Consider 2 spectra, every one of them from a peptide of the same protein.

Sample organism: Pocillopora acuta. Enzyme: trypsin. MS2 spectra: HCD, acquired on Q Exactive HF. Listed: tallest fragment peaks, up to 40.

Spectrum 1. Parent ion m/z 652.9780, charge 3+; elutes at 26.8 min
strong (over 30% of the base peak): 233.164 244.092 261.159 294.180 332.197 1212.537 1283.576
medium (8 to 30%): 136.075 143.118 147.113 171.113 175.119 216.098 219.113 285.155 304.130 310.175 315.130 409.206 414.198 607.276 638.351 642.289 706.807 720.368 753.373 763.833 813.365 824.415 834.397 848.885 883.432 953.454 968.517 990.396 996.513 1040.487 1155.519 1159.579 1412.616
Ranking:
1. LFAVNEAGDSEADTKDFK (99%)
Peak assignments: 147.113: y(1); 294.180: y(2); 409.206: y(3); 638.351: y(5); 753.373: y(6); 824.415: y(7); 953.454: y(8); 1040.487: y(9); 1155.519: y(10); 1212.537: y(11); 1283.576: y(12); 642.289: y(12)(2+); 1412.616: y(13); 706.807: y(13)(2+); 763.833: y(14)(2+); 813.365: y(15)(2+); 848.885: y(16)(2+); 261.159: b(2); 332.197: b(3); 233.164: a(2); 143.118: internal AV-CO; 171.113: internal AV; 216.098: internal NE-CO; 219.113: internal FA; 244.092: internal NE; 285.155: internal AVN; 315.130: internal NEA; 414.198: internal AVNE
Likely interfering peptide: RESYAIYIYK, 2+, precursor 653.34. Ions: 310.175: y(2); 720.368: b(6); 883.432: b(7); 996.513: b(8); 1159.579: b(9)

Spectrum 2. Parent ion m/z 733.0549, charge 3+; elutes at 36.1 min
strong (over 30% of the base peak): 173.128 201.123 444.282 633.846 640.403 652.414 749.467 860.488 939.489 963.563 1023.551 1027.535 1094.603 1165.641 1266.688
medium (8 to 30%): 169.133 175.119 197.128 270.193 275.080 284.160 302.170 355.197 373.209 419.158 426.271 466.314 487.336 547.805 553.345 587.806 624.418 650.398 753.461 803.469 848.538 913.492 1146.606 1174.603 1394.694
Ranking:
1. RIPVSVTC[Carbamidomethyl]NFYGYPVPTVK (99%)
Peak assignments: 444.282: y(4); 640.403: y(6); 803.469: y(7); 860.488: y(8); 1023.551: y(9); 270.193: b(2); 466.314: b(4); 553.345: b(5); 652.414: b(6); 753.461: b(7); 913.492: b(8); 1027.535: b(9); 1174.603: b(10); 587.806: b(10)(2+); 1394.694: b(12); 426.271: y(4)-H2O; 175.119: b(3)-H2O(2+); 624.418: a(6); 1146.606: a(10); 169.133: internal PV-CO; 197.128: internal PV; 275.080: internal C[Carbamidomethyl]N; 284.160: internal PVS
Likely interfering peptide: TVTAMDVVYALKR, 2+, precursor 733.91. Ions: 201.123: b(2); 302.170: b(3); 373.209: b(4); 487.336: y(4); 650.398: y(5); 749.467: y(6); 848.538: y(7); 963.563: y(8); 1094.603: y(9); 1165.641: y(10); 1266.688: y(11)

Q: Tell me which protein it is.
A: Uncharacterized protein (PMEA_00008413, A0AAU9WNB8, Pocillopora meandrina).

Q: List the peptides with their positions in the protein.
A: RIPVSVTCNFYGYPVPTVK (434-452), LFAVNEAGDSEADTKDFK (677-694).

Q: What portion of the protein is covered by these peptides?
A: Residues covered: 37; residues in the protein: 823; coverage: 4%.